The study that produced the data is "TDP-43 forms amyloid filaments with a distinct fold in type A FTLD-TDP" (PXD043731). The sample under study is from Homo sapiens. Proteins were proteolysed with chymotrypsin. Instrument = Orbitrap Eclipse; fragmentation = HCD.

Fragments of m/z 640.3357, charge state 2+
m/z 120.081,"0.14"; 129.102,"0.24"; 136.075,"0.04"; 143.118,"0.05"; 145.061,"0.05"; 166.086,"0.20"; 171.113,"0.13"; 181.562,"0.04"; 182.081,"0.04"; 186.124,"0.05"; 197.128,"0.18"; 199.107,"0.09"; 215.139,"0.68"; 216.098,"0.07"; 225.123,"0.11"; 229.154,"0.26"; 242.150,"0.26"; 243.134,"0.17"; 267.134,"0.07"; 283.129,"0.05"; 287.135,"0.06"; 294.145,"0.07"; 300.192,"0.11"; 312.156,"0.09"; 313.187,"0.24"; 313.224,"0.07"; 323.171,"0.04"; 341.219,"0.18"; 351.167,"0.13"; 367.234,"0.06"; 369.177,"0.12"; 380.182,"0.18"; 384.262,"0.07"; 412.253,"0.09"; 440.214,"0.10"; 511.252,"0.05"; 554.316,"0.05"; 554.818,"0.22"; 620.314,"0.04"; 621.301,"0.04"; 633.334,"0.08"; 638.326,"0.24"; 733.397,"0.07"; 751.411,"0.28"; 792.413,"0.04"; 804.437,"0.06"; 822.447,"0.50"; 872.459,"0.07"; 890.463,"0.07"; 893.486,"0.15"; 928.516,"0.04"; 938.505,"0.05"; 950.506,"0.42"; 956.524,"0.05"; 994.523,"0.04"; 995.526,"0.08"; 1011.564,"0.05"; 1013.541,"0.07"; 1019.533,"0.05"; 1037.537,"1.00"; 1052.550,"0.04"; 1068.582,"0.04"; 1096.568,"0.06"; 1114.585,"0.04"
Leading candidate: ELSGAAIRSAGTF
Estimated probability: 99%
PTMs: none
Molecular formula: C55H90N16O19
Matched intensity: 63%
Bonds covered: 9 of 12
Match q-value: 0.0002
Taxon: Homo sapiens
Precursor neutral mass: 1278.657 Da
Peaks accounted for: 166.086 (y1); 267.134 (y2); 638.326 (y6); 751.411 (y7); 822.447 (y8); 893.486 (y9); 950.506 (y10); 1037.537 (y11); 243.134 (b2); 956.524 (b10); 1013.541 (b11); 1114.585 (b12); 620.314 (y6-H2O); 621.301 (y6-NH3); 733.397 (y7-H2O); 804.437 (y8-H2O); 1019.533 (y11-H2O); 225.123 (b2-H2O); 312.156 (b3-H2O); 369.177 (b4-H2O); 440.214 (b5-H2O); 511.252 (b6-H2O); 938.505 (b10-H2O); 995.526 (b11-H2O); 1096.568 (b12-H2O); 215.139 (a2); 928.516 (a10); 145.061 (internal SG); 216.098 (internal SGA); 287.135 (internal SGAA); 313.187 (internal GAAI); 120.081 (immonium F)